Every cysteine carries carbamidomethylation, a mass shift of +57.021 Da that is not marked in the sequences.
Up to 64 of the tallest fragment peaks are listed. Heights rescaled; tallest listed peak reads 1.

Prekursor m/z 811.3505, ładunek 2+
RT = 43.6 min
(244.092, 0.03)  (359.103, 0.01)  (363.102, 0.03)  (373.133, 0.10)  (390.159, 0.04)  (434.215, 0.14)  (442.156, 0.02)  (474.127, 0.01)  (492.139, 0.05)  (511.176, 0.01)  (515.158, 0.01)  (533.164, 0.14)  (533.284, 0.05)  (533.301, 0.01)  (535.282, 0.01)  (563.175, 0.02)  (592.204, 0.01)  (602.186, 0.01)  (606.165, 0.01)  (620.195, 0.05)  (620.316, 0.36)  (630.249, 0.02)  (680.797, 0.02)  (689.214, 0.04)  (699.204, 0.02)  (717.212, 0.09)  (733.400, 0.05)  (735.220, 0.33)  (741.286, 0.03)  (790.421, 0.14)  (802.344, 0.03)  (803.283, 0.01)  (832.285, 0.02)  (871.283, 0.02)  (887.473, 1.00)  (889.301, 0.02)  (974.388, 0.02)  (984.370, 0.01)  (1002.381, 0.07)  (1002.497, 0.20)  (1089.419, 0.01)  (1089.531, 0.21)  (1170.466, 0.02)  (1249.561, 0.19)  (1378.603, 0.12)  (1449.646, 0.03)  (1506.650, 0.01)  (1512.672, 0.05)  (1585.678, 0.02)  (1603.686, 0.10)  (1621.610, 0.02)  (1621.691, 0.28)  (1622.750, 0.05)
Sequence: DGAECSDPGLSVCVR
Conf.: near certain, 99%
Close rivals: nothing close
Molecular formula: C63H104N20O26S2; Monoisotopic mass: 1620.6872 Da; Precursor error: -0.5 ppm; Intensity explained: 87%; Bond coverage: 12 of 14; Neutral mass: 1620.686 Da; Stretches of unproven order: C13-R15
What each peak is: y8 887.473, y5 620.316, b7 735.220, precursor 1621.691, y10 1089.531, y9 1002.497, y11 1249.561, b5 533.164, y7 790.421, y3 434.215, y12 1378.603, b4 373.133, b7-H2O 717.212, b10 1002.381, y6 733.400, b6 620.195, y4 533.284, internal-ECSD 492.139, y13 1449.646, b3 244.092, precursor-H2O^2 802.344, b12-H2O 1170.466, b9 889.301, a10 974.388, b9-H2O 871.283, y12-H2O^2 680.797, b5-H2O 515.158, y14 1506.650, b11 1089.419, b6-H2O 602.186, a6 592.204, b10-H2O 984.370

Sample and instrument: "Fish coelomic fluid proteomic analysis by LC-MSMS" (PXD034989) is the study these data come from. Cleavage enzyme: trypsin. Run on timsTOF Pro.